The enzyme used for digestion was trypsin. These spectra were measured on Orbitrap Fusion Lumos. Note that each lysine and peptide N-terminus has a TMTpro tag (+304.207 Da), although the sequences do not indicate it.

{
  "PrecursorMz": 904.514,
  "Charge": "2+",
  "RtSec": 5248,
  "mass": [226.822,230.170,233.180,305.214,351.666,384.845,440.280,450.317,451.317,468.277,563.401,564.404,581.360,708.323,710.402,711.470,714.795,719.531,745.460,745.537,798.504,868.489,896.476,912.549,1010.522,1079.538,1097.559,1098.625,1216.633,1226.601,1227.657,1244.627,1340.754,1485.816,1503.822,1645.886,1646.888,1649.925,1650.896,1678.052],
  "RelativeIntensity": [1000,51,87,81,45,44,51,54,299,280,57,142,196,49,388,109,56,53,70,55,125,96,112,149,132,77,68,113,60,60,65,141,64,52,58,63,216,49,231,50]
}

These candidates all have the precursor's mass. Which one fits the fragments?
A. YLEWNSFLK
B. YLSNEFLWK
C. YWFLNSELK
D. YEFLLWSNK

(A)

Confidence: 99%
Fragment assignments:
305.214	whole tag
440.280	a1
451.317	y1
468.277	b1
564.404	y2
581.360	b2
710.402	b3
711.470	y3
798.504	y4
868.489	a4
896.476	b4
912.549	y5
1010.522	b5
1079.538	b6-H2O
1097.559	b6
1098.625	y6
1216.633	a7
1226.601	b7-H2O
1227.657	y7
1244.627	b7
1340.754	y8